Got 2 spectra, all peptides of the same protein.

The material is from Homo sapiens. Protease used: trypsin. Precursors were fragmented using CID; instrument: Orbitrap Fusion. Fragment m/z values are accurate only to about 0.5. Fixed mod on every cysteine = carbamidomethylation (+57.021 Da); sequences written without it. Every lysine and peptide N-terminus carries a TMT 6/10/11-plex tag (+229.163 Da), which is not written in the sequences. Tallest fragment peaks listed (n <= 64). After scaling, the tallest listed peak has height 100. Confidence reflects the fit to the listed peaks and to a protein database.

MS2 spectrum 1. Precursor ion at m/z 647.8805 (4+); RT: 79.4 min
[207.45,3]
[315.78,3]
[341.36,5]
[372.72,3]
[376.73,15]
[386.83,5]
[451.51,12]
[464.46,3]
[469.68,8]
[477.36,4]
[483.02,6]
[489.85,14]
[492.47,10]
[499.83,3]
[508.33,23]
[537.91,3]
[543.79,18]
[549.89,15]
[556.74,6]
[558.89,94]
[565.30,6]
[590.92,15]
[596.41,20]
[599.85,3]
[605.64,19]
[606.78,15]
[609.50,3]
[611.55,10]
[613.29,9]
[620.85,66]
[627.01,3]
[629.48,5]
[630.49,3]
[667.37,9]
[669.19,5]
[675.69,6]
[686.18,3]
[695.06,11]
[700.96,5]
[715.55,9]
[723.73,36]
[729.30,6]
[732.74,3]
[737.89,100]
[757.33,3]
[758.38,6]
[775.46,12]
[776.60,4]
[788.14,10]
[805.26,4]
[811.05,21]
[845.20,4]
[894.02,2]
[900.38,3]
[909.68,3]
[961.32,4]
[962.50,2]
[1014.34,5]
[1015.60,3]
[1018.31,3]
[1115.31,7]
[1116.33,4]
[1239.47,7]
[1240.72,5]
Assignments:
m/z 376.73: y1
m/z 775.46: y5
m/z 627.01: y9++
m/z 675.69: y10++
m/z 788.14: y12++
m/z 845.20: y13++
m/z 909.68: y14++
m/z 556.74: b6++
m/z 620.85: b7++
m/z 669.19: b8++
m/z 737.89: b9++
m/z 543.79: b11+++
m/z 605.64: b12+++
m/z 776.60: y5 isotope
Plausible peptides:
#1 KALENPQPHPGWQGTLK, very strong

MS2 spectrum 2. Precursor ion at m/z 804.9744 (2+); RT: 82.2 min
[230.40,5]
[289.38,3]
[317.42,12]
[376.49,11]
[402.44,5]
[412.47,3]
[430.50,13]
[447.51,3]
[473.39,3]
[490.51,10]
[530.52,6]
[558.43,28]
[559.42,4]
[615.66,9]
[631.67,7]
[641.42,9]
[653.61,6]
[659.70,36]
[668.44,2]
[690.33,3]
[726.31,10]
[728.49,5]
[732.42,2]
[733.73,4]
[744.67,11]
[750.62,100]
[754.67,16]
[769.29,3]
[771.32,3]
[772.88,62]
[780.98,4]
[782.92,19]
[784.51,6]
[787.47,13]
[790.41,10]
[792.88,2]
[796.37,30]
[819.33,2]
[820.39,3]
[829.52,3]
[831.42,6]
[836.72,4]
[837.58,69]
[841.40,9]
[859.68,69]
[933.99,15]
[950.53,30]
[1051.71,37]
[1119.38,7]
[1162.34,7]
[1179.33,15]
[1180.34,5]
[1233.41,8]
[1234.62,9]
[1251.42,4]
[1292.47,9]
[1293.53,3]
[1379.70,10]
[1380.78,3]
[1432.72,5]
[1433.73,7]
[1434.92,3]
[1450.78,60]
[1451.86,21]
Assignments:
m/z 376.49: y1
m/z 490.51: y2
m/z 653.61: y3
m/z 750.62: y4
m/z 837.58: y5
m/z 950.53: y6
m/z 1051.71: y7
m/z 317.42: b1
m/z 430.50: b2
m/z 558.43: b3
m/z 659.70: b4
m/z 772.88: b5
m/z 859.68: b6
m/z 473.39: y2-NH3
m/z 412.47: b2-H2O
m/z 641.42: b4-H2O
m/z 754.67: b5-H2O
m/z 289.38: a1
m/z 402.44: a2
m/z 530.52: a3
m/z 631.67: a4
m/z 744.67: a5
m/z 796.37: prec-H2O++
m/z 559.42: b3 isotope
Plausible peptides:
#1 SLQTLSPYNK, very strong

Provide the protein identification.
Bile salt-activated lipase (CEL, P19835).

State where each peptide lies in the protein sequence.
KALENPQPHPGWQGTLK (60-76), SLQTLSPYNK (221-230).

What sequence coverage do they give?
27 of its 753 residues (4%).